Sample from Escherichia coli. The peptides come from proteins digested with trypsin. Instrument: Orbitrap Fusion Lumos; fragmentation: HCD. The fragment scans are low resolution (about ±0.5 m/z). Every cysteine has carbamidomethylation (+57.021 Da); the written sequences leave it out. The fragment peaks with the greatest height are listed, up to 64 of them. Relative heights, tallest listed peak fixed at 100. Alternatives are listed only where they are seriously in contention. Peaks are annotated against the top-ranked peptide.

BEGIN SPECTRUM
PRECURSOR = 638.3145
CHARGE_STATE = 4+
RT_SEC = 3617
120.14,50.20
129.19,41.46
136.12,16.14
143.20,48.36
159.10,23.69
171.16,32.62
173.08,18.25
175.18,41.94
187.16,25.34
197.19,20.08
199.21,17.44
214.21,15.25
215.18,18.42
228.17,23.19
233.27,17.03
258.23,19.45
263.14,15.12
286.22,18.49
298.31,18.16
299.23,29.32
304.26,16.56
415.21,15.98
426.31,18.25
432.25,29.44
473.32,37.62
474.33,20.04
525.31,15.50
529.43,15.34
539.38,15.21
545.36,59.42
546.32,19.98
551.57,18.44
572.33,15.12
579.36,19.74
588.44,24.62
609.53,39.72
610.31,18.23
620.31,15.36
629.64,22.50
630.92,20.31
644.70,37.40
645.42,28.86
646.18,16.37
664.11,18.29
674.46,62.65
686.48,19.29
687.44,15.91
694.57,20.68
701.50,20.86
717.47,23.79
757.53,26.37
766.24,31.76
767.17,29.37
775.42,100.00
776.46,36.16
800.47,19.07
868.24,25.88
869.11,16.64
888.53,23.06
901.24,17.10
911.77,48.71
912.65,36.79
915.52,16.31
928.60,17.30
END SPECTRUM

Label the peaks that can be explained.
775.42 [y6], 674.46 [y5], 545.36 [y4], 120.14 [a1], 175.18 [y1], 609.53 [b11(2+)], 644.70 [b12(2+)], 776.46 [y6 isotope], 766.24 [b15(2+)], 432.25 [y3], 757.53 [b15-H2O(2+) or y6-H2O], 888.53 [y7], 694.57 [b13(2+)], 546.32 [y4 isotope], 286.22 [y2-H2O], 304.26 [y2], 136.12 [immonium Y], 415.21 [y3-NH3]

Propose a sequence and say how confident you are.
M[+15.9949]YGHLKGEVADAVSGMLTELQER (confidence 0.95)

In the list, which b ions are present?
b11, b12, b13 and b15.

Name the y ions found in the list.
y1, y2, y3, y4, y5, y6 and y7.

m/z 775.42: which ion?
The peak at m/z 775.42 belongs to y6, i.e. the last 6 residues (TELQER), charge 1+.

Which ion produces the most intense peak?
m/z 775.42 represents y6, namely the last 6 residues (TELQER), charge 1+.